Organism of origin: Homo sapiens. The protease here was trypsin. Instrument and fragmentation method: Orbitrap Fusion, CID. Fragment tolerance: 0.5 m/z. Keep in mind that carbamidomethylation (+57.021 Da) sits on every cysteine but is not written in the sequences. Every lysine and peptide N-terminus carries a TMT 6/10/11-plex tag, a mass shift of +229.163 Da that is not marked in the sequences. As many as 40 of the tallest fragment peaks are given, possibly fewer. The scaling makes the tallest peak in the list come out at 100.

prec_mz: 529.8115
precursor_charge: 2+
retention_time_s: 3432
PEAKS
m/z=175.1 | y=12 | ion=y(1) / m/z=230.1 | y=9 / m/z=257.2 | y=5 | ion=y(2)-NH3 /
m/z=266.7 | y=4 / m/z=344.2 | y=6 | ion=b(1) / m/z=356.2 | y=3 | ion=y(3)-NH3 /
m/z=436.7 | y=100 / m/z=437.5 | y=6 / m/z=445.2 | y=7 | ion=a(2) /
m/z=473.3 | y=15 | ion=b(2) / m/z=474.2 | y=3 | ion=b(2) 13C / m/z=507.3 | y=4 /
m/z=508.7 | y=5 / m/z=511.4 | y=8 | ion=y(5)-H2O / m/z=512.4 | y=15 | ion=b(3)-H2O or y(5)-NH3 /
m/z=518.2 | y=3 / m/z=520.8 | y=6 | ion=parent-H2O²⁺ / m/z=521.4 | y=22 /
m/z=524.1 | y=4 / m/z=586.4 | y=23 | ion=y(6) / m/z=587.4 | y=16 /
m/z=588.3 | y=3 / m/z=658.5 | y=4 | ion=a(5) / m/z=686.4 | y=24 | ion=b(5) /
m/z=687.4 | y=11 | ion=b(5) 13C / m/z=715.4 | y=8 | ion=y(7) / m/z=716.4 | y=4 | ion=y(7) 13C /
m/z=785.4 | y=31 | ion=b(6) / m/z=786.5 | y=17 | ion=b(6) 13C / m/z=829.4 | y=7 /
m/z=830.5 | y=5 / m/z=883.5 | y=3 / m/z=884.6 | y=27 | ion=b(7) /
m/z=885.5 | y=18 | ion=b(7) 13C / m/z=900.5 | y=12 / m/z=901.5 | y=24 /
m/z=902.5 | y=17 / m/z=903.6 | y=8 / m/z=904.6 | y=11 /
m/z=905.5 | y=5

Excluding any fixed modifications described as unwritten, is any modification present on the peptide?
The answer is no.

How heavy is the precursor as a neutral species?
Neutral mass = 2 × (m/z − 1.00728) = 1057.608 Da.

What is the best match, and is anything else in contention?
1. NEGGVVVR	very high

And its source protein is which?
Transmembrane protein 200A (TMEM200A, Q86VY9), residues 107 to 114.

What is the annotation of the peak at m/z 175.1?
The ion at m/z 175.1 is y(1), corresponding to the last residue (R), charge 1+.